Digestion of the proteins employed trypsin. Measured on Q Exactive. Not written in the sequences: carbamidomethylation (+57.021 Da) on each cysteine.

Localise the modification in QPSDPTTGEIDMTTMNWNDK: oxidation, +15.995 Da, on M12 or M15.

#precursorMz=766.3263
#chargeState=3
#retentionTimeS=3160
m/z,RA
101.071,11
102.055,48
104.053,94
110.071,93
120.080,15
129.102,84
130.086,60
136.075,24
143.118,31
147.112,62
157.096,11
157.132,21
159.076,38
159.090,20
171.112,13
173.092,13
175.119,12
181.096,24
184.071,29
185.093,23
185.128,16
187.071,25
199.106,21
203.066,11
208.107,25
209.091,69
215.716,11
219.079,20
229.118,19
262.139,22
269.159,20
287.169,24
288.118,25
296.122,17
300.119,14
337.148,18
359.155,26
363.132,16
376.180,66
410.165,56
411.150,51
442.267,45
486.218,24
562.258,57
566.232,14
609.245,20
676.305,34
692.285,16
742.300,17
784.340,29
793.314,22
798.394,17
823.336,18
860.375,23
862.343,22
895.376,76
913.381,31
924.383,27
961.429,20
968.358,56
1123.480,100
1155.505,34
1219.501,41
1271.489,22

y6 at 823.336 and y7 at 924.383 can be matched with the modification on M15, but not with it on M12. The peptide is QPSDPTTGEIDMTTM(ox)NWNDK; the site is M15.

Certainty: 99%
Peaks accounted for: 1123.480 b11-18, 104.053 M immonium, 129.102 y1-18, 895.376 b9-18, 209.091 b2-17, 376.180 y3, 147.112 y1, 130.086 y1-17, 562.258 y4, 410.165 b4-18, 411.150 b4-17, 102.055 E immonium, 159.076 TG internal, 676.305 y5, 913.381 b9, 784.340 b8, 924.383 y7, 359.155 y3-17, 288.118 TGE internal, 187.071 GE internal, 208.107 b2-18, 486.218 PTTGE internal, 181.096 PT-18 internal, 185.093 PS internal, 1271.489 y10, 262.139 y2, 199.106 PT internal, 159.090 W immonium, 609.245 b6-17, 961.429 y8-64, 229.118 ID internal, 823.336 y6, 296.122 b3-17, 363.132 TM(ox)N internal, 300.119 PSD internal, 171.112 PT-28 internal, 157.096 PS-28 internal, 101.071 a1, 203.066 SD internal